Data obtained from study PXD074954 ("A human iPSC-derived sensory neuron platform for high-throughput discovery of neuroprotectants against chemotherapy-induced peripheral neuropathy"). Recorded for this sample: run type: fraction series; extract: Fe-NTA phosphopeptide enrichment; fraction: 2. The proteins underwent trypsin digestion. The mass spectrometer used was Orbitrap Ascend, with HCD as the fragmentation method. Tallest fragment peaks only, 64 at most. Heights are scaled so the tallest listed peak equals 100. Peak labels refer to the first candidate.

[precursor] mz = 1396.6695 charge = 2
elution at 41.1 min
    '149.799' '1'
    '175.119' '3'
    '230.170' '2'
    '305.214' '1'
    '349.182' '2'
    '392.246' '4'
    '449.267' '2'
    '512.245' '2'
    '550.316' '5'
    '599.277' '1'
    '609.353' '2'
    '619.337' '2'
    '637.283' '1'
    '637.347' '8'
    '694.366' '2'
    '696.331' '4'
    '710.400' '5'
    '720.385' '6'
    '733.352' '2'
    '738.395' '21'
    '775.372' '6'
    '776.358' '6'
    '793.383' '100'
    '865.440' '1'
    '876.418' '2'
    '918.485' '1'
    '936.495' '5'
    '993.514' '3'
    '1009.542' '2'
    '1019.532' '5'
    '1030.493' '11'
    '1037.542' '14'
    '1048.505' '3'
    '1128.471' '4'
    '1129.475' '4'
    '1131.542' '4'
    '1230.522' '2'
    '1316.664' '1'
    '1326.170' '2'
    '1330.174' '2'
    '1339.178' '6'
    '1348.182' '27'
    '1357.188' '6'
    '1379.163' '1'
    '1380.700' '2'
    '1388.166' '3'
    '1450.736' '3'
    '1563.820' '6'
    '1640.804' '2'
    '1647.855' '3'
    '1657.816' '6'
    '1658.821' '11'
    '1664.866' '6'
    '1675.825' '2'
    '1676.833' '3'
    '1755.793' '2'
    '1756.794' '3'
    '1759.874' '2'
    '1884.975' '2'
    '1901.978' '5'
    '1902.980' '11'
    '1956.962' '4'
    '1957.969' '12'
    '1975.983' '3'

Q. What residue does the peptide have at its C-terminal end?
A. Arginine [R].

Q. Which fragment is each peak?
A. y1 +R 175.119; y3 +SS 349.182; y4 +Y 512.245; y5 +S 599.277; y6 +P 696.331; y7 +P 793.383; y10 +PGT[Phospho] 1128.471; y17 1755.793; b1 +[TMTpro]-S 392.246; b2 +G 449.267; b3 +T 550.316; b4 +S 637.347; b5 +T 738.395; b7 +PT 936.495; b8 +T 1037.542; b13 1450.736; b14 +I 1563.820; b15 +T 1664.866; y7-H2O 775.372; y7-NH3 776.358; y8-H3PO4 876.418; y10-H3PO4 1030.493; y11-H3PO4 1131.542; y17-H3PO4 1657.816; y20-H3PO4 1956.962; b4-H2O 619.337; b5-H2O 720.385; b7-H2O 918.485; b8-H2O 1019.532; b18-H3PO4 1901.978; a4 609.353; a5 710.400; a8 1009.542; prec-NH3 2+ 1388.166; intact tag 305.214; y10 13C 1129.475; y17-H3PO4 13C 1658.821; y17 13C 1756.794; b18-H3PO4 13C 1902.980

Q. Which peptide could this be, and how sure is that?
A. [TMTpro]-SGTSTPTTPGSTAITPGT[Phospho]PPSYSSR
ID confidence: 0.99
Next best: none in contention

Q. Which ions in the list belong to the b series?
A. b1, b2, b3, b4, b5, b7, b8, b13, b14 and b15.

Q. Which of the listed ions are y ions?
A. y1, y3, y4, y5, y6, y7, y10 and y17.

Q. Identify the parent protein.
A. Microtubule-associated protein 2 (MAP2, P11137), residues 1588 to 1612.

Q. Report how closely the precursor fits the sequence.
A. The m/z should be 1396.6692 in theory, so the error is +0.2 ppm.